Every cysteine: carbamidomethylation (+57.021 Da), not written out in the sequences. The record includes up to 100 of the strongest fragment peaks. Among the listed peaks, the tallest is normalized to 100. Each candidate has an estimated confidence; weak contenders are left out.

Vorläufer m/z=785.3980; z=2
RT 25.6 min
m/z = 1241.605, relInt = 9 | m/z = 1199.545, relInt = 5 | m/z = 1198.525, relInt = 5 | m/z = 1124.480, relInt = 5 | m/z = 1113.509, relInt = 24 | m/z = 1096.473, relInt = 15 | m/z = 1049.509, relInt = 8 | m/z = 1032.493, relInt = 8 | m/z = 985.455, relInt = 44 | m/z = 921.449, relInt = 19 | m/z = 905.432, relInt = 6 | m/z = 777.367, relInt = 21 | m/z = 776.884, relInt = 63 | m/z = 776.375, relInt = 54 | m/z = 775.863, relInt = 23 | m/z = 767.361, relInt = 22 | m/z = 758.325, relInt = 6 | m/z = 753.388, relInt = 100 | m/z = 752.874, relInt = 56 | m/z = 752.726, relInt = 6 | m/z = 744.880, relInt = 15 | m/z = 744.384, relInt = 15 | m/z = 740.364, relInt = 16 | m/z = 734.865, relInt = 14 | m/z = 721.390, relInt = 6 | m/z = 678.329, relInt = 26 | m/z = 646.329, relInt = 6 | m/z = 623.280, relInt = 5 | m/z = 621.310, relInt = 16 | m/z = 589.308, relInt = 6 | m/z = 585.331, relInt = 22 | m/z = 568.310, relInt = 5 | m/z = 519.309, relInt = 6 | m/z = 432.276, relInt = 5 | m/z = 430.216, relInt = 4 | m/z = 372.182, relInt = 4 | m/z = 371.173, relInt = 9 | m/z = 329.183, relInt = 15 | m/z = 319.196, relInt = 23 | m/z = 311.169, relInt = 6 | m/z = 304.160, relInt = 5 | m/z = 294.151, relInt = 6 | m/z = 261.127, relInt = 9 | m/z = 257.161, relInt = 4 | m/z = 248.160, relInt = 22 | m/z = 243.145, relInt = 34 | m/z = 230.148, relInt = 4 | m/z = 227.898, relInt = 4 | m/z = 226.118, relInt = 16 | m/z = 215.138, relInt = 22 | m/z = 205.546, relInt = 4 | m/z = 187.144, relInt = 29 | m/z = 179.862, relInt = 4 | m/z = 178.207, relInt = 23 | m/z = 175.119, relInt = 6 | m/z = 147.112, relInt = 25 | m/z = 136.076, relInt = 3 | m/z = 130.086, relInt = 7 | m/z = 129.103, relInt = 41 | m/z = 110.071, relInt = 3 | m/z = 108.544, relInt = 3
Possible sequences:
1. TLNKQGMM(+15.99)MSIATK: 40%
2. TLNKQGMMM(+15.99)SIATK: 30%
3. TLNKQGM(+15.99)MMSIATK: 30%
Peak annotations, assuming the first: 753.388 (precursor-CH4SO 2+) | 776.884 (precursor-NH3 2+) | 776.375 (precursor-H2O 2+) | 985.455 (y9) | 129.103 (y1-H2O) | 243.145 (internal NK) | 187.144 (a2) | 678.329 (y12 2+) | 147.112 (y1) | 1113.509 (y10) | 319.196 (y3) | 585.331 (b5) | 215.138 (b2) | 248.160 (y2) | 921.449 (y9-CH4SO) | 621.310 (y11 2+) | 329.183 (b3) | 1096.473 (y10-NH3) | 734.865 (y13 2+) | 1241.605 (y11) | 1049.509 (y10-CH4SO) | 130.086 (y1-NH3) | 646.329 (y12-CH4SO 2+) | 519.309 (y5) | 589.308 (y11-CH4SO 2+) | 311.169 (b3-H2O) | 432.276 (y4) | 568.310 (b5-NH3) | 230.148 (y2-H2O) | 257.161 (internal KQ)

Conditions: Conditions of this sample: run type: standard; material: synthetic tryptic peptide pool. Fragmentation: HCD; instrument: Orbitrap Fusion ETD. Origin: chemical peptide synthesis.